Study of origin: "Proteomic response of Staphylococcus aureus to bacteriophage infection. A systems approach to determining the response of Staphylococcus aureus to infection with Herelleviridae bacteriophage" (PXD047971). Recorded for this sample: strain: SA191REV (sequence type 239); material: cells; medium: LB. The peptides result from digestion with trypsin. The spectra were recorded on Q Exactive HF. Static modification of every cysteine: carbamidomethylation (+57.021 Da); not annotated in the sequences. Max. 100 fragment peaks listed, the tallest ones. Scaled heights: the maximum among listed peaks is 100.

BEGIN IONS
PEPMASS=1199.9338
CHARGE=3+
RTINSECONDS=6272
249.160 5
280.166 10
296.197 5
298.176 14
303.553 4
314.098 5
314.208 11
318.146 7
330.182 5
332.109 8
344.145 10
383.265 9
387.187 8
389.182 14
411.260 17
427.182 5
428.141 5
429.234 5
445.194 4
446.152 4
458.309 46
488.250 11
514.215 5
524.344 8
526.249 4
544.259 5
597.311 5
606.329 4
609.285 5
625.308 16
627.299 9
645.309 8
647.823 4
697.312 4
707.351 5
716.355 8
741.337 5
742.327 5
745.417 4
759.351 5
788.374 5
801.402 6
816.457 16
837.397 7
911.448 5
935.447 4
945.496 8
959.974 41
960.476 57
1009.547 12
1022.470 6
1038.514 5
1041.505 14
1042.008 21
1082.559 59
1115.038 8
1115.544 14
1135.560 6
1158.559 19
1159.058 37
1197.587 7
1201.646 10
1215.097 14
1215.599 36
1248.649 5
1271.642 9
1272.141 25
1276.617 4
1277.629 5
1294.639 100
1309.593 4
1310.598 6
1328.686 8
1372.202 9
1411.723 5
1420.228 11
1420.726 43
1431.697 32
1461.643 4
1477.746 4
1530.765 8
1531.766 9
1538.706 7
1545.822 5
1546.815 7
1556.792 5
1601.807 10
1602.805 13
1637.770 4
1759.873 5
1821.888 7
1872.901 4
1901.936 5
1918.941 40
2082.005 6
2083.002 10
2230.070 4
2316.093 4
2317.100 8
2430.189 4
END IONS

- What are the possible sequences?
  SLIDDTNPSLIISFYPGYAVHPDHEATADAVIR
P(correct): 99%

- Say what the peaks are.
  int(PSL-H2O) 280.166
b3-H2O 296.197
int(PSL) 298.176
int(DDT-H2O) 314.098
b3 314.208
int(YPG) 318.146
int(DDT) 332.109
int(IDD) 344.145
int(PGYA) 389.182
int(PSLI) 411.260
b4 429.234
int(IDDT) 445.194
int(DDTN) 446.152
y4 458.309
int(PGYAV) 488.250
int(PSLII) 524.344
b5-H2O 526.249
b5 544.259
int(PGYAVH) 625.308
b6-H2O 627.299
b6 645.309
y12++ 647.823
y13-H2O++ 707.351
y13++ 716.355
b7-H2O 741.337
b7-NH3 742.327
y7 745.417
b7 759.351
y15++ 801.402
y8 816.457
y17++ 911.448
y9 945.496
y18++ 959.974
y18++ M+1 960.476
b10-H2O 1038.514
y19++ 1041.505
y19++ M+1 1042.008
y10 1082.559
y20++ 1115.038
y20++ M+1 1115.544
y21++ 1158.559
y21++ M+1 1159.058
y11 1197.587
y22++ 1215.097
y22++ M+1 1215.599
y23++ 1271.642
y23++ M+1 1272.141
y12-H2O 1276.617
y12-H2O M+1 1277.629
y12 1294.639
y26-NH3++ 1411.723
y26++ 1420.228
y13 1431.697
y14 1530.765
y14 M+1 1531.766
y15 1601.807
y15 M+1 1602.805
b16-NH3 1759.873
y17 1821.888
y18 1918.941
y19 2082.005
y19 M+1 2083.002
y21 2316.093
y21 M+1 2317.100

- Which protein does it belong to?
  GlcNAc-PI de-N-acetylase family protein (mshB, A0A8G2I0A3), residues 104 to 136 (other genes whose proteins hold it: 4).

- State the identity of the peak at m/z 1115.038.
  Peak m/z 1115.038 -> y20++: the last 20 residues (FYPGYAVHPDHEATADAVIR), charge 2+.